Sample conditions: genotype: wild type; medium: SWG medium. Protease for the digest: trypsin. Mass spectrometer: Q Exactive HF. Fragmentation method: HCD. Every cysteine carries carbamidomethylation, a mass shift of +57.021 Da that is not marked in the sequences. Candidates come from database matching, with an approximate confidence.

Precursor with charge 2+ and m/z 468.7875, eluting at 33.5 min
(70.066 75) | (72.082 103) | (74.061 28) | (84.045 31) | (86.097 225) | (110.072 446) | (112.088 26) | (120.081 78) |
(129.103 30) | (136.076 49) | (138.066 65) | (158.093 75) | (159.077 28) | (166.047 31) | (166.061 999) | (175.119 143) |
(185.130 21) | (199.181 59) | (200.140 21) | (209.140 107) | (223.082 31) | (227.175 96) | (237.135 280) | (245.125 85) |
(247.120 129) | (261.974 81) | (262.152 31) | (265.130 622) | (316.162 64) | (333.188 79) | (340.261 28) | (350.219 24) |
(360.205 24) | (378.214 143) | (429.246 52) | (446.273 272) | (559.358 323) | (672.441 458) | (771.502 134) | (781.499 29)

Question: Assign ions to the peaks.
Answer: 175.119 y1, 262.152 y2, 333.188 y3, 446.273 y4, 559.358 y5, 672.441 y6, 166.061 b1, 265.130 b2, 378.214 b3, 158.093 y1-17, 245.125 y2-17, 316.162 y3-17, 429.246 y4-17, 247.120 b2-18, 360.205 b3-18, 138.066 a1, 237.135 a2, 350.219 a3, 159.077 internal AS, 185.130 internal LA, 199.181 internal LI-28, 227.175 internal LI, 340.261 internal LIL, 72.082 immonium V, 86.097 immonium L/I, 110.072 immonium H, 112.088 immonium R-17

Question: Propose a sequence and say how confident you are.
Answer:
1. (fo)-HVLILASR | 0.90

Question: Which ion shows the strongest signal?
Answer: Ion b1 is the peak at m/z 166.061: the first residue (H), charge 1+.

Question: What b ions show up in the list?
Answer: b1, b2 and b3.

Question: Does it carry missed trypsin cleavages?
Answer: None.